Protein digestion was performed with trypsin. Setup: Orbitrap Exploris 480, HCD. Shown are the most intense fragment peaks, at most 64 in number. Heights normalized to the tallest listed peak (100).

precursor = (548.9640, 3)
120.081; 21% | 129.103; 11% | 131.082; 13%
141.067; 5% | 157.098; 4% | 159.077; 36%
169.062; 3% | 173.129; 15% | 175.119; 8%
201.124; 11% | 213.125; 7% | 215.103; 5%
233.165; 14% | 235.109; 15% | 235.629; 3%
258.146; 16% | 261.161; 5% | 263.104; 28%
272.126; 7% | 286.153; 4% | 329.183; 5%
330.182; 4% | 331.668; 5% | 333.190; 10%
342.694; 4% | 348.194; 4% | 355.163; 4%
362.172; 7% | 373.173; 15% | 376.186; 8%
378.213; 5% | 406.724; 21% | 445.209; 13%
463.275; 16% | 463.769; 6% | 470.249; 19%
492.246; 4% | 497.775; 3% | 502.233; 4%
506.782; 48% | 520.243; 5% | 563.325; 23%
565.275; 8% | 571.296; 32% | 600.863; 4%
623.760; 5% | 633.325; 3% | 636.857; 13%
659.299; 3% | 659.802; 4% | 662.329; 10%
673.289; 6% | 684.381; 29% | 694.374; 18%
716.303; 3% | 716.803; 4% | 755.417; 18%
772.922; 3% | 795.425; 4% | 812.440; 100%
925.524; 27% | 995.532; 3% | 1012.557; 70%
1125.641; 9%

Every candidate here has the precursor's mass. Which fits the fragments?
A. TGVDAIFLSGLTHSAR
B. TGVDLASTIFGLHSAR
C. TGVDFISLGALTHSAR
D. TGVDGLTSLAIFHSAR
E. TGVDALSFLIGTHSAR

TGVDFISLGALTHSAR, option C. Ion matches (b and y): 13 for A, 9 for B, 24 for C, 9 for D and 11 for E.

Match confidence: 99%
Fragment matches: 120.081 is imm. F, 129.103 is GV-28 internal, 131.082 is a2, 141.067 is b2-18, 157.098 is GV internal, 159.077 is b2, 173.129 is IS-28 internal, 175.119 is y1, 201.124 is IS internal, 215.103 is VD internal, 233.165 is FI-28 internal, 235.109 is DF-28 internal, 235.629 is y4^2, 258.146 is b3, 261.161 is FI internal, 263.104 is DF internal, 272.126 is GVD internal, 286.153 is y5^2, 329.183 is SLGA internal, 330.182 is FIS-18 internal, 333.190 is y3, 342.694 is y6^2, 348.194 is FIS internal, 355.163 is b4-18, 362.172 is VDF internal, 373.173 is b4, 376.186 is DFI internal, 378.213 is y7^2, 406.724 is y8^2, 470.249 is y4, 492.246 is a5, 497.775 is y10-18^2, 502.233 is b5-18, 506.782 is y10^2, 520.243 is b5, 563.325 is y11^2, 571.296 is y5, 633.325 is b6, 636.857 is y12^2, 684.381 is y6, 694.374 is y13^2, 755.417 is y7, 812.440 is y8, 925.524 is y9, 995.532 is y10-17, 1012.557 is y10, 1125.641 is y11